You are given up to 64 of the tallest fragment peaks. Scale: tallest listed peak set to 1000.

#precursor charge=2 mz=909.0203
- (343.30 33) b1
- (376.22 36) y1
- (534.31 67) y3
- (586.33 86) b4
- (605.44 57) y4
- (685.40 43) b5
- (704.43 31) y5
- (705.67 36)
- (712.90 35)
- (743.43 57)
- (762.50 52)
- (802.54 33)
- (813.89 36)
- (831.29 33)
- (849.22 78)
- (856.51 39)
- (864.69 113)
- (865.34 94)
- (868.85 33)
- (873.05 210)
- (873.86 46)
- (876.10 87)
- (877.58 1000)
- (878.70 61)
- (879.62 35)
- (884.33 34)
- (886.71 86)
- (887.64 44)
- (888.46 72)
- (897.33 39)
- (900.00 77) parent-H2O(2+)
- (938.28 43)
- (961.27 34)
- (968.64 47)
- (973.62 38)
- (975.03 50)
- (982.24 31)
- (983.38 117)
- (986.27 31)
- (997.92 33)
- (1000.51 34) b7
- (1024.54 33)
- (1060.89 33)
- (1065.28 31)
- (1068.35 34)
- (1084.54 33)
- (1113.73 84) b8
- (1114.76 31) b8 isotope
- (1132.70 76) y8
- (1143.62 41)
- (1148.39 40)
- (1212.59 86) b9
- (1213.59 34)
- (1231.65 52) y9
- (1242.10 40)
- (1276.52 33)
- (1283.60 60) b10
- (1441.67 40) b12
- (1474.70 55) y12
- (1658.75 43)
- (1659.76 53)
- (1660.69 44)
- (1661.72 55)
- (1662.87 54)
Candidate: (tmt)-LGGEVSC(nem)LVAGTK(tmt) (confidence 99%)
Modifications: a TMT 6/10/11-plex tag on the N-terminus, N-ethylmaleimide on C7 and a TMT 6/10/11-plex tag on K13
Theoretical neutral mass: 1816.0170 Da
Error: +5.0 ppm
Explained intensity: 22%
Backbone bonds with an ion: 8 of 12
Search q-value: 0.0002
From protein: Electron transfer flavoprotein subunit alpha, mitochondrial (Etfa, Q99LC5)
Location: 47-59
Organism: Mus musculus
Observed mass: 1816.026 Da
Residues whose order the peaks leave open: G2-E4, S6-C7, G11-T12

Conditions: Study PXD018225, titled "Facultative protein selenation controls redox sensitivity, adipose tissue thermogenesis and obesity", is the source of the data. Sample species: Mus musculus. Protease: trypsin. The spectra come from LTQ Orbitrap Velos, and fragmentation was by CID. Fragment tolerance: 0.5 m/z.